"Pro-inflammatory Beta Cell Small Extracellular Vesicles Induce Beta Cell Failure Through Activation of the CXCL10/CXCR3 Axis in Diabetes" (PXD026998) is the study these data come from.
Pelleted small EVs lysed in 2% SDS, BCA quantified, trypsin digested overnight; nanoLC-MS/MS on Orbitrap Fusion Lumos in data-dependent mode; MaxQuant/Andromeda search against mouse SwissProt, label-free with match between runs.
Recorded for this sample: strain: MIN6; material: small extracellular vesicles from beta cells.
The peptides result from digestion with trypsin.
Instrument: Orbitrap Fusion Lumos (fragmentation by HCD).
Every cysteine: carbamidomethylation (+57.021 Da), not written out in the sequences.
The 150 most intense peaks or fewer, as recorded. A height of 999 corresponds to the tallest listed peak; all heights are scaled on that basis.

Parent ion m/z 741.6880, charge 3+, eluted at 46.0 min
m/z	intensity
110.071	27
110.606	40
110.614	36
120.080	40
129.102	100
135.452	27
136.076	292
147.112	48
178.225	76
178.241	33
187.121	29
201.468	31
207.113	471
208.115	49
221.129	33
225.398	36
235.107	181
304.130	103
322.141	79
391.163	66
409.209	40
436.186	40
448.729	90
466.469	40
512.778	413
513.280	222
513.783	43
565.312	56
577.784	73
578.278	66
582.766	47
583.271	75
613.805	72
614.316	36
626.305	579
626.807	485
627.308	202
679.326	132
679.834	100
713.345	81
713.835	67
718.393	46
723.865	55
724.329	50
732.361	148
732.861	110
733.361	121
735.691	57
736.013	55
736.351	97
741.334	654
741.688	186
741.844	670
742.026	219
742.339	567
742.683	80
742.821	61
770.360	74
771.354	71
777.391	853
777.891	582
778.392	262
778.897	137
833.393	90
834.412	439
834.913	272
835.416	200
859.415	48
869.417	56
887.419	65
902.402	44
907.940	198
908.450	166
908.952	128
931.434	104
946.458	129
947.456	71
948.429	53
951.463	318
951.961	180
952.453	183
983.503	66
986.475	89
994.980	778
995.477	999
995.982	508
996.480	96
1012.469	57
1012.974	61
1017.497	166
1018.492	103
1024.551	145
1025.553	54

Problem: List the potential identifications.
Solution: AYSSFNPVMSDPNRPPCRK
Confidence: almost certain, 99%

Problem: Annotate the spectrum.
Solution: y1+ (147.112), y8+ (1024.551), y8++ (512.778), y10++ (613.805), y11++ (679.326), y13++ (777.391), y14++ (834.412), y15++ (907.940), y16++ (951.463), y17++ (994.980), b2+ (235.107), b3+ (322.141), y1-H2O+ (129.102), y17-NH3++ (986.475), b3-H2O+ (304.130), b4-H2O+ (391.163), a2+ (207.113), prec-H2O+++ (735.691), prec-NH3+++ (736.013), prec+++ (741.688), internal SSFN (436.186), immonium F (120.080), immonium Y (136.076), a2+ M+1 (208.115), y8++ M+1 (513.280), y8++ M+2 (513.783), prec-NH3+++ M+1 (736.351), prec+++ M+1 (742.026), y13++ M+1 (777.891), y13++ M+2 (778.392), y13++ M+3 (778.897), y14++ M+1 (834.913), y14++ M+2 (835.416), y16++ M+1 (951.961), y17++ M+1 (995.477), y17++ M+2 (995.982), y17++ M+3 (996.480), y8+ M+1 (1025.553)

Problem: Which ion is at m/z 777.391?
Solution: Ion: y13++. m/z: 777.391. Corresponds to the last 13 residues (PVMSDPNRPPCRK), charge 2+.